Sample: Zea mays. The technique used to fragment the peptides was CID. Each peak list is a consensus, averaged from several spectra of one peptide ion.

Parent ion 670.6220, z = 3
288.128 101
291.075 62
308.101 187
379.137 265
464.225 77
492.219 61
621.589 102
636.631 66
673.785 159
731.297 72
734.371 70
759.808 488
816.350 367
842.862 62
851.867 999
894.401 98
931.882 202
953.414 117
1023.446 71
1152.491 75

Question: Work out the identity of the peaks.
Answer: y7 (734.371); y8 (894.401); y9 (1023.446); y10 (1152.491); y12 2+ (673.785); y13 2+ (731.297); y14 2+ (759.808); y15 2+ (816.350); y16 2+ (851.867); y17 2+ (931.882); y17 3+ (621.589); b2 (308.101); b3 (379.137); b4 (492.219); y16-H2O 2+ (842.862); a4 (464.225)

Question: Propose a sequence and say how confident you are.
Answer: FC(cam)AIGDGHEEC(cam)SAAQVMK (firm)